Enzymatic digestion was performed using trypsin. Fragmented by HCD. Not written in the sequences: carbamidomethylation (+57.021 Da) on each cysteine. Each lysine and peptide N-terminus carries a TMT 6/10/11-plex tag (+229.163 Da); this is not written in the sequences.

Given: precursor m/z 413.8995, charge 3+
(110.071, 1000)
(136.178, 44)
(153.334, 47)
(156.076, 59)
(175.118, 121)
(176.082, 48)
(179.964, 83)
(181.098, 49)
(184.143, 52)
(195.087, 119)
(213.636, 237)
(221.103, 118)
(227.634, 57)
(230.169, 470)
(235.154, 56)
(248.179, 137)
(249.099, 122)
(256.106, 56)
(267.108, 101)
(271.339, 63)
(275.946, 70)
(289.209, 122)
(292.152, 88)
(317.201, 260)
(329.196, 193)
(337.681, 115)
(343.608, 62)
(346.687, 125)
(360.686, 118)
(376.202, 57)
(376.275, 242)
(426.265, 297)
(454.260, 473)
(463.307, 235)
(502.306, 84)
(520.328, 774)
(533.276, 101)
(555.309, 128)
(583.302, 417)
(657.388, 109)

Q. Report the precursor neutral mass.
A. 1238.677 Da, calculated as (m/z − 1.00728) × 3.

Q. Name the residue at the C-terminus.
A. Lysine, symbol K.

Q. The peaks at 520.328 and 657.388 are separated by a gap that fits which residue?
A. The peaks are 137.060 apart, matching histidine (H) with residue mass 137.059.

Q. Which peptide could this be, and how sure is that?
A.
* SHEHGSK (0.99)

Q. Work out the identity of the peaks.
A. imm(H) = 110.071, int HG = 195.087, b2 2+ = 227.634, intact tag = 230.169, int HE-H2O = 249.099, int HE = 267.108, a1 = 289.209, b3 2+ = 292.152, b1 = 317.201, y4 2+ = 329.196, b4 2+ = 360.686, y1 = 376.275, a2 = 426.265, b2 = 454.260, y2 = 463.307, y3 = 520.328, a3 = 555.309, b3 = 583.302, y4 = 657.388

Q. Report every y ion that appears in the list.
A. y1, y2, y3 and y4.

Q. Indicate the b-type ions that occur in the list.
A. b1, b2, b3 and b4.

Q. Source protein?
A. E3 ubiquitin-protein ligase MSL2 (MSL2, Q9HCI7, Homo sapiens), residues 411 to 417; number of other genes with the same peptide: 1.

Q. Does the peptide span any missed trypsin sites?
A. None present.